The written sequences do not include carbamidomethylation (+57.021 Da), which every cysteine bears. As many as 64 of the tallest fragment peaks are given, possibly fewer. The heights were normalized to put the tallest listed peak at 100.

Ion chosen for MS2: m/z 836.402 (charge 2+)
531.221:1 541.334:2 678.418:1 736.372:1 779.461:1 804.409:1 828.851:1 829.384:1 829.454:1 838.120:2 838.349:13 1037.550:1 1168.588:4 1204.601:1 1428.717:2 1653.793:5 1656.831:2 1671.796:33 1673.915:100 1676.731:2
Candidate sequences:
1. GDAM[+15.9949]IMEETGK[+86.0368]IFK	0.30
2. GDAM[+15.9949]IMEETGKIFK[+86.0368]	0.05
3. another sequence or form	0.65
Neutral mass: 1670.789 Da
Fragment ions (top candidate): 678.418 y5, 779.461 y6, 1037.550 y8, 1168.588 y9, 1428.717 y11, 1671.796 prec

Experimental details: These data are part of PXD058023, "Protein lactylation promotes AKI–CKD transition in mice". Sample source (organism): Mus musculus. Sample conditions: material: kidney. Protein digestion was performed with trypsin. The data come from timsTOF Pro. The software merged each recognised isotope cluster into one peak at charge 1.